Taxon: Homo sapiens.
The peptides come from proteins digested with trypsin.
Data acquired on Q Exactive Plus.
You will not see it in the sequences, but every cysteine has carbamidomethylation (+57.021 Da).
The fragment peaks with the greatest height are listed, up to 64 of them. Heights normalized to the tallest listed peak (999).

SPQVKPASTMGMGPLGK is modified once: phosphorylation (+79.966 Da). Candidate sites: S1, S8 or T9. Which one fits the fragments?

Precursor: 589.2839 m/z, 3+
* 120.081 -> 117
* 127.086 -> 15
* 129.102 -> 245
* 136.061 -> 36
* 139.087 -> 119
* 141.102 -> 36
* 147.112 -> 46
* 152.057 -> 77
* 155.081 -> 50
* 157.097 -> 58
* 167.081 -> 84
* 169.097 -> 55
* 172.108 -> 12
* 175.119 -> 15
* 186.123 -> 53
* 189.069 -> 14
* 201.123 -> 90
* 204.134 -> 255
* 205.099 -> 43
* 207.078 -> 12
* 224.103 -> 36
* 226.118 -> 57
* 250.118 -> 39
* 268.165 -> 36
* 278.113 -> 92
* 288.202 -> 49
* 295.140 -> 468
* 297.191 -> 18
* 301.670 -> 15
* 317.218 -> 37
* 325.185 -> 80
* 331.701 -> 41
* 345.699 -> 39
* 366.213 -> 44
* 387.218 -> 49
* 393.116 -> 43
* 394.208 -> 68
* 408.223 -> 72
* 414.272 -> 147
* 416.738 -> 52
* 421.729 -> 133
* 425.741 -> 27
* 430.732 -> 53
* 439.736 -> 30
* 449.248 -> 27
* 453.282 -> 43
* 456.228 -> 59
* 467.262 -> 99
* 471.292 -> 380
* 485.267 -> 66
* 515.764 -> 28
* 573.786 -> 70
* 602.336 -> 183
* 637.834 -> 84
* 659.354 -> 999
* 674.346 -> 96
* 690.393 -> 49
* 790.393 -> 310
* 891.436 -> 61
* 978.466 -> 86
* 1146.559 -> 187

The peptide is S[+79.9663]PQVKPASTMGMGPLGK; the site is S1. Ion(s) y13++ at 637.834, y10 at 978.466 and y12 at 1146.559: match for S1, no match for S8. Judged by y13++ at 637.834, y10 at 978.466 and y12 at 1146.559, the fit is to S1 and not to T9.

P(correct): 99%
Marked peaks:
| m/z | ion |
|---|---|
| 127.09 | int GP-CO |
| 129.10 | y1-H2O |
| 141.10 | int PA-CO |
| 147.11 | y1 |
| 155.08 | int GP |
| 167.08 | b2-H3PO4 |
| 169.10 | int PA |
| 186.12 | y2-H2O |
| 189.07 | int MG |
| 204.13 | y2 |
| 226.12 | int PQ |
| 268.17 | int GPL |
| 295.14 | b3-H3PO4 |
| 297.19 | int KPA |
| 301.67 | y6++ |
| 317.22 | y3 |
| 325.19 | int PQV |
| 345.70 | b7-H3PO4++ |
| 393.12 | b3 |
| 394.21 | b4-H3PO4 |
| 414.27 | y4 |
| 439.74 | b9-H3PO4++ |
| 453.28 | int PQVK |
| 471.29 | y5 |
| 573.79 | y12++ |
| 602.34 | y6 |
| 637.83 | y13++ |
| 659.35 | y7 |
| 690.39 | b7-H3PO4 |
| 790.39 | y8 |
| 891.44 | y9 |
| 978.47 | y10 |
| 1146.56 | y12 |